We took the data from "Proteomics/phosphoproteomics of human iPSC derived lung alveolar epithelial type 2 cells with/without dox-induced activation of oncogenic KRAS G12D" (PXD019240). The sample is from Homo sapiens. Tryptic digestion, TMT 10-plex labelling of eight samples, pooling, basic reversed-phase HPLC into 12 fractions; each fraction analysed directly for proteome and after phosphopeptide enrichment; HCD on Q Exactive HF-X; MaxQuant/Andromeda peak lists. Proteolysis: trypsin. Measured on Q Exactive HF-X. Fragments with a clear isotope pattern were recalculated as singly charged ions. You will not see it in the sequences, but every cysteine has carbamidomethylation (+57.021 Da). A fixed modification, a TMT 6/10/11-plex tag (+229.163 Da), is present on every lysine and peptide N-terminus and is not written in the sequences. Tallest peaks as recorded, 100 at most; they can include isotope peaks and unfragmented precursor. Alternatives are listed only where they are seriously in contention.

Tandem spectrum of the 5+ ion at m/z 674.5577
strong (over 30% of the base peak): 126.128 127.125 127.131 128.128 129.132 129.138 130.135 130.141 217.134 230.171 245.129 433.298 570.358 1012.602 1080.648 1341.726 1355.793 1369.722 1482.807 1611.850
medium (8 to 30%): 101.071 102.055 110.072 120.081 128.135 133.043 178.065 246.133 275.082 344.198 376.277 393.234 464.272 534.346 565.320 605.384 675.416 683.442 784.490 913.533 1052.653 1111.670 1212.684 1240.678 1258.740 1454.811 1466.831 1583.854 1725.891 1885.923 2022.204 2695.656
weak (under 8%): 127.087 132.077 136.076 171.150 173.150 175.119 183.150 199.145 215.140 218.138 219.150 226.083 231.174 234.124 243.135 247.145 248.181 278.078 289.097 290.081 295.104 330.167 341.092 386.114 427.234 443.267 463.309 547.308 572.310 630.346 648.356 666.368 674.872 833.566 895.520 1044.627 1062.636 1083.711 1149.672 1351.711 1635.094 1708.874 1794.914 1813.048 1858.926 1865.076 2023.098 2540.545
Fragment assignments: 376.277 (y(1)), 433.298 (y(2)), 570.358 (y(3)), 683.442 (y(4)), 784.490 (y(5)), 913.533 (y(6)), 1012.602 (y(7)), 1111.670 (y(8)), 1258.740 (y(9)), 1355.793 (y(10)), 393.234 (b(1)), 464.272 (b(2)), 565.320 (b(3)), 666.368 (b(4)), 1080.648 (b(6)), 1240.678 (b(7)), 1369.722 (b(8)), 1482.807 (b(9)), 1611.850 (b(10)), 1725.891 (b(11)), 1885.923 (b(12)), 895.520 (y(6)-H2O), 1466.831 (y(11)-NH3), 547.308 (b(3)-H2O), 648.356 (b(4)-H2O), 1062.636 (b(6)-H2O), 1351.711 (b(8)-H2O), 1708.874 (b(11)-NH3), 1052.653 (a(6)), 1212.684 (a(7)), 1341.726 (a(8)), 1454.811 (a(9)), 1583.854 (a(10)), 171.150 (internal-VV-CO), 199.145 (internal-VV), 215.140 (internal-TL), 217.134 (internal-PF-CO), 219.150 (internal-FV-CO), 243.135 (internal-EL), 245.129 (internal-PF), 247.145 (internal-FV), 275.082 (internal-NC), 289.097 (internal-CQ), 290.081 (internal-CE), 330.167 (internal-VET), 344.198 (internal-PFV), 443.267 (internal-PFVV), 572.310 (internal-PFVVE), 101.071 (immonium Q), 102.055 (immonium E), 110.072 (immonium H), 120.081 (immonium F), 133.043 (immonium C(cam)), 136.076 (immonium Y), 230.171 (whole tag), 126.128 (reporter ion), 127.125 (reporter ion), 127.131 (reporter ion), 128.128 (reporter ion), 128.135 (reporter ion), 129.132 (reporter ion), 129.138 (reporter ion), 130.135 (reporter ion), 130.141 (reporter ion), 218.138 (internal-PF-CO iso1), 231.174 (whole tag iso1), 246.133 (internal-PF iso1)
Assignment: YATTGKCELENCQPFVVETLHGK
Est. probability: 99%
Modified residues: only the fixed ones; Elemental formula: C140[13C]12H241N34[15N]3O44S2; Calculated mass: 3367.7513 Da; Cleavages seen: 21 of 22; Taxon: Homo sapiens; Observed mass: 3367.752 Da